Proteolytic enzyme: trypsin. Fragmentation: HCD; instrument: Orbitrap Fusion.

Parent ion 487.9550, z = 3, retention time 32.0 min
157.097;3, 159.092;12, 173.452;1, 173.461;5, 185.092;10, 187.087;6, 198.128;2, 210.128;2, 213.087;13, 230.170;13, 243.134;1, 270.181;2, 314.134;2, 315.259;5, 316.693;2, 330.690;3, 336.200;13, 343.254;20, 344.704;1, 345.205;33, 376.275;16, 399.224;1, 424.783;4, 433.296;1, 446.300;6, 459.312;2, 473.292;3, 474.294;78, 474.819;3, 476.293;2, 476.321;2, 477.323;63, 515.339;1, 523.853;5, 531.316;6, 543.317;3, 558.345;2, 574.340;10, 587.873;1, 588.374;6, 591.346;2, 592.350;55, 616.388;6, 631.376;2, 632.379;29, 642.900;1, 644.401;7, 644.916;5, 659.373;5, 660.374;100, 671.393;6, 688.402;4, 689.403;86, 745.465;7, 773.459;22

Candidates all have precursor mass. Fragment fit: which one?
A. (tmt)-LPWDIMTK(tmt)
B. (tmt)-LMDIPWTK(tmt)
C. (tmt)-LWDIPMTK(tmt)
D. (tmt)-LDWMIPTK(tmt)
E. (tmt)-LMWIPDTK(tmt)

Option E. Matches (b and y ions) = 3 for A, 4 for B, 3 for C, 3 for D and 9 for E.

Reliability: 99%
Fragment ions: 376.275 -> y1 +K(tmt) | 477.323 -> y2 +T | 592.350 -> y3 +D | 689.403 -> y4 +P | 345.205 -> y4++ | 343.254 -> b1 +(tmt)-L | 474.294 -> b2 +M | 660.374 -> b3 +W | 773.459 -> b4 +I | 459.312 -> y2-H2O | 574.340 -> y3-H2O | 671.393 -> y4-H2O | 336.200 -> y4-H2O++ | 315.259 -> a1 | 446.300 -> a2 | 632.379 -> a3 | 745.465 -> a4 | 185.092 -> int PD-CO | 213.087 -> int PD | 314.134 -> int PDT | 159.092 -> W immonium | 230.170 -> intact tag